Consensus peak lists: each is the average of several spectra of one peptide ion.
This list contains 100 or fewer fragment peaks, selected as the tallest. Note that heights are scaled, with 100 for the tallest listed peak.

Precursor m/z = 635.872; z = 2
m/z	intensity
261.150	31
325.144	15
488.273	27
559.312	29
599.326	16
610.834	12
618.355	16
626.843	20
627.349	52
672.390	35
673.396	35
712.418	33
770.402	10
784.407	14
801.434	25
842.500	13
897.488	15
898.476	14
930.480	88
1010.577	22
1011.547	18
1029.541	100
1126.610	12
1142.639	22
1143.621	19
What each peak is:
ion	m/z
y2	261.15
y4	488.27
y5	559.31
y6	672.39
y7	801.43
y8	930.48
y9	1029.54
y10	1142.64
b5	599.33
b6	712.42
b8	897.49
b9	1010.58
y7-NH3	784.41
y9-H2O	1011.55
precursor-H2O++	626.84
precursor-NH3++	627.35
b8 isotope	898.48
Best match: KLVEELANLNK, 99%
Formula: C56H99N15O18
Theoretical neutral mass: 1269.7293 Da
Backbone bonds with an ion: 9 of 10
Order not fixed by the main ion series: N10-K11

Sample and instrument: Taxon: Zea mays. Fragmentation | CID.